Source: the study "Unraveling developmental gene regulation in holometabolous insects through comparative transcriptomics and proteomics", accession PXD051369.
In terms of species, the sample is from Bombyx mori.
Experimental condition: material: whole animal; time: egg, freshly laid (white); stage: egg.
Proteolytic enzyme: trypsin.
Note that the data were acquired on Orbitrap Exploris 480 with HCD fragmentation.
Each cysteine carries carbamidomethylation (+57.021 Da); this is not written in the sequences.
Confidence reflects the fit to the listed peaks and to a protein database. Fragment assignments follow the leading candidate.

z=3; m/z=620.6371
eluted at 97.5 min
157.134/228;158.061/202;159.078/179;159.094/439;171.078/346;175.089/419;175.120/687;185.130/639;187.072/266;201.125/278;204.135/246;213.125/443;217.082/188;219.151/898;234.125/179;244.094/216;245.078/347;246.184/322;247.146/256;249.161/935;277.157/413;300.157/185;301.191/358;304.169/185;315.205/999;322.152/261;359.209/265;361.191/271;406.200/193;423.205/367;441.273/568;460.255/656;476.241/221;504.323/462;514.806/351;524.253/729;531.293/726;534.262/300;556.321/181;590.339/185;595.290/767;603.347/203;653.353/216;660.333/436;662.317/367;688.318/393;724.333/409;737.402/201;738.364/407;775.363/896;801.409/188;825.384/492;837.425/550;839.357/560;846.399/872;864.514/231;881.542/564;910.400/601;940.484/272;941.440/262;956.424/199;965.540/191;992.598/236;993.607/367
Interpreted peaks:
y1	175.120
y3	423.205
y4	524.253
y5	595.290
y6	724.333
y7	839.357
y8	910.400
b2	277.157
b3	406.200
b4	534.262
b7	837.425
y3-64	359.209
y4-64	460.255
y5-64	531.293
y6-64	660.333
y7-64	775.363
y8-64	846.399
a2	249.161
IAD internal	300.157
FGV internal	304.169
Peptide: YLEQFGVIADEATTM(ox)R
P(correct): 0.99
Mods: oxidation on M15; Molecular formula: C81H126N20O28S; Monoisotopic mass: 1858.8771 Da; Precursor error: +6.6 ppm; Intensity explained: 42%; Backbone bonds with an ion: 11 of 15; Precursor neutral mass: 1858.889 Da